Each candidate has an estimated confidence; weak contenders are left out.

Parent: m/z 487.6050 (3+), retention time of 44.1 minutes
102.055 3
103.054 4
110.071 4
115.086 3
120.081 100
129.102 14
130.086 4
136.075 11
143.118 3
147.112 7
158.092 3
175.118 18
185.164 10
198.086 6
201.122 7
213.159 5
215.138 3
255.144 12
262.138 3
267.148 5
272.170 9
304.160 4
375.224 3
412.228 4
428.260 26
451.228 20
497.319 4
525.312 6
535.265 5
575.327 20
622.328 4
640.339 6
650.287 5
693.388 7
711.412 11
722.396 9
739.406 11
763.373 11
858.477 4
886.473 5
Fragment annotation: {"y1+": 175.118, "y2+": 272.170, "y4+": 428.260, "y5+": 575.327, "y6+": 722.396, "b5+": 640.339, "b6+": 739.406, "b7+": 886.473, "y1-NH3+": 158.092, "y2-NH3+": 255.144, "b5-H2O+": 622.328, "a6+": 711.412, "a7+": 858.477, "int(TV)": 201.122, "imm(E)": 102.055, "imm(F)": 120.081}
First choice: (cam)-EVRPTVFFGVPR (tentative, 55%); or E(cam)VRPTVFFGVPR (doubtful, 15%)
Neutral mass: 1459.793 Da

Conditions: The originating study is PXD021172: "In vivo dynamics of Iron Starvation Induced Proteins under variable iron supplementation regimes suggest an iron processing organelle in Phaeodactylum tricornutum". Species: Phaeodactylum tricornutum. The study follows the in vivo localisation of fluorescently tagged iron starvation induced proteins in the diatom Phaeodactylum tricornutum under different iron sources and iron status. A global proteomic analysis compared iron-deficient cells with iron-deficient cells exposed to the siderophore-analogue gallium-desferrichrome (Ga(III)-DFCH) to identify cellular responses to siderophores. Conditions of this sample: material: cells. Protease: trypsin. For these measurements the instrument was Q Exactive Plus.